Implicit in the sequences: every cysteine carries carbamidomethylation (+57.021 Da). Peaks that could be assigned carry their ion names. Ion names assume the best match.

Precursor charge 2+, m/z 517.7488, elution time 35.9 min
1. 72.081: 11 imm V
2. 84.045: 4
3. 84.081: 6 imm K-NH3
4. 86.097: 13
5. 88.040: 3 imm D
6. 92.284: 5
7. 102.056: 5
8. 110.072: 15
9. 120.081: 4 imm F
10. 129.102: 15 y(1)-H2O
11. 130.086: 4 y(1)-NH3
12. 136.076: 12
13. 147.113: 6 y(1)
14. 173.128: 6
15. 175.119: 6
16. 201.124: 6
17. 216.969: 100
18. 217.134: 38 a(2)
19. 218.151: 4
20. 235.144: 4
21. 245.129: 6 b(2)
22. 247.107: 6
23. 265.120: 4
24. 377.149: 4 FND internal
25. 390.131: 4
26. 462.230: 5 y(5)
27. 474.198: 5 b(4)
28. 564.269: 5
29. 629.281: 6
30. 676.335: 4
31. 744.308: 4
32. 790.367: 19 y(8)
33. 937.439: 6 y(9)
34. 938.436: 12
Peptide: PFNDVNGSGK
Assignment confidence: confident
PTMs: none; Explained intensity: 37%; Bond coverage: 5 of 9; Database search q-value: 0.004; Precursor neutral mass: 1033.483 Da; Stretches of unproven order: N3-D4, N6-G9

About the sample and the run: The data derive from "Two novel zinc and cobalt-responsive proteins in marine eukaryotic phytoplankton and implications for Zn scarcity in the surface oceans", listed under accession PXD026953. Conditions of this sample: organism: Thalassiosira pseudonana; strain: CCMP1335; material: whole cells; treatment: zinc added (no cobalt); time: log phase; medium: EDTA-buffered trace metal seawater medium. Digestion enzyme: trypsin. MS instrument: Q Exactive.